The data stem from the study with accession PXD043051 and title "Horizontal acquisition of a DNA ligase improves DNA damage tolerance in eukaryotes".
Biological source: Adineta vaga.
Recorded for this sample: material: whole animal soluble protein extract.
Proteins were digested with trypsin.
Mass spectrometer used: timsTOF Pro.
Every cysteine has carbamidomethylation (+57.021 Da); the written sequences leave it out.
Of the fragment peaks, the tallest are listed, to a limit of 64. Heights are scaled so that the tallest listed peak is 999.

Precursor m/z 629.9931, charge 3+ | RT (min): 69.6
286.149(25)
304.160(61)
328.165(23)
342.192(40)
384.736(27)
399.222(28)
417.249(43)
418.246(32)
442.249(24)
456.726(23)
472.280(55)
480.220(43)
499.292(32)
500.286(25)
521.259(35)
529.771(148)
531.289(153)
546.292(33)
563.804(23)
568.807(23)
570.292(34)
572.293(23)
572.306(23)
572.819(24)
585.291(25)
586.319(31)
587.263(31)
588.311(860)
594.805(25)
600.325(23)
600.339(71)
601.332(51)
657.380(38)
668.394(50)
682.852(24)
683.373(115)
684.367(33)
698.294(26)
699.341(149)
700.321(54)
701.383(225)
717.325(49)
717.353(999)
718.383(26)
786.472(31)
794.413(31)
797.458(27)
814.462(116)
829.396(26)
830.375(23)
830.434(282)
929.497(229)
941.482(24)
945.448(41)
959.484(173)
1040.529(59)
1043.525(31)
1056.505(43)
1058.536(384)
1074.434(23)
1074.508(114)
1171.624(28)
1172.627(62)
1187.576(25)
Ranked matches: {"TKLEQTLDELEGNLER": "possible", "TKLEQTLDEIEGNLER": "possible"}
Mass alone cannot separate the I and L versions.
Observed mass: 1886.957 Da
Fragment annotation for the first candidate: {"304.160": "y2", "417.249": "y3", "531.289": "y4", "588.311": "y5", "717.353": "y6", "830.434": "y7", "959.484": "y8", "1074.508": "y9", "1187.576": "y10", "472.280": "b4", "600.339": "b5", "701.383": "b6", "814.462": "b7", "929.497": "b8", "1058.536": "b9", "529.771": "b9²⁺", "1171.624": "b10", "586.319": "b10²⁺", "286.149": "y2-H2O", "570.292": "y5-H2O", "699.341": "y6-H2O", "700.321": "y6-NH3", "941.482": "y8-H2O", "1056.505": "y9-H2O", "585.291": "y10-H2O²⁺", "683.373": "b6-H2O", "684.367": "b6-NH3", "342.192": "b6-H2O²⁺", "399.222": "b7-NH3²⁺", "1040.529": "b9-H2O", "521.259": "b9-NH3²⁺", "786.472": "a7", "499.292": "int(KLEQ)"}